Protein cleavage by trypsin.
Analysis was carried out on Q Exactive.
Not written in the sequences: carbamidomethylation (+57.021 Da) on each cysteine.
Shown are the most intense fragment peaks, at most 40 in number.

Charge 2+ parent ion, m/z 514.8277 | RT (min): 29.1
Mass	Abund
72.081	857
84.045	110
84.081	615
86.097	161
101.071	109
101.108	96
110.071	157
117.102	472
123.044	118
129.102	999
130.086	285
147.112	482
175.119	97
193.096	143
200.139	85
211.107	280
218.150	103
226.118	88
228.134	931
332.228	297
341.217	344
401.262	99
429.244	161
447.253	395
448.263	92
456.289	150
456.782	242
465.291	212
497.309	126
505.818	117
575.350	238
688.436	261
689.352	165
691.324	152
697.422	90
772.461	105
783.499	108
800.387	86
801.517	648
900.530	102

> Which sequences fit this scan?
- VQLIKN[Deamidated]GKK (firm, 99%)

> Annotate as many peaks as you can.
72.081 imm V, 84.045 imm Q-NH3, 84.081 imm K-NH3, 86.097 imm L/I, 101.071 imm Q, 101.108 imm K, 129.102 y1-H2O, 130.086 y1-NH3, 147.112 y1, 200.139 a2, 211.107 b2-NH3, 228.134 b2, 332.228 y3, 341.217 b3, 401.262 y7(2+), 429.244 y4-H2O, 447.253 y4, 456.782 y8-NH3(2+), 465.291 y8(2+), 505.818 precursor-H2O(2+), 575.350 y5, 688.436 y6, 697.422 b6, 801.517 y7

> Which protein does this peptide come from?
Small ribosomal subunit protein uS12 (RPS23, P62266, Homo sapiens), residues 72 to 80.